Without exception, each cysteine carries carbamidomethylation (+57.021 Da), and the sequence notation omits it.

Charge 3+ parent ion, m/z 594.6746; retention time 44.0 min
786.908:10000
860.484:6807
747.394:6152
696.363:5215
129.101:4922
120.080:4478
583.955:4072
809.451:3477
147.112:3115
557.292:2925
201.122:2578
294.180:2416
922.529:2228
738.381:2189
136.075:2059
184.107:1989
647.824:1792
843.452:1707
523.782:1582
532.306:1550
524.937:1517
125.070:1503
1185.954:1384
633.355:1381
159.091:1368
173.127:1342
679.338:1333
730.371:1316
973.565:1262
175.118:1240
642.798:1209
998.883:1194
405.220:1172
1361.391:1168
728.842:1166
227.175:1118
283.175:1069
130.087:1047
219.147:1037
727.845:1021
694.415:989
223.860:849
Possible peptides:
  DLKPQNLLINTNGTLK (90%)
PTMs: none | Chemical formula: C78H136N22O25 | Calculated mass: 1781.0047 Da | Matched intensity: 45% | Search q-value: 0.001 | From protein: Cyclin-dependent-like kinase 5 (cdk-5, G5ECH7) | Protein's organism: Caenorhabditis elegans | Order not fixed by the main ion series: D1-N6, N12-L15
Interpreted peaks:
129.101 → y1-H2O
130.087 → y1-NH3
147.112 → y1
201.122 → a2
532.306 → y5
633.355 → y6
679.338 → b6-NH3
696.363 → b6
730.371 → y7-NH3
747.394 → y7
809.451 → b7
843.452 → y8-NH3
860.484 → y8
922.529 → b8
973.565 → y9

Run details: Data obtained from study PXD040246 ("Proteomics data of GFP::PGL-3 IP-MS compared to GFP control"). Sample source (organism): Caenorhabditis elegans. Recorded for this sample: material: embryos; treatment: heat stress (26 °C); extract: GFP-Trap immunoprecipitation. Digestion protease: trypsin. Setup: Orbitrap Exploris 480, HCD.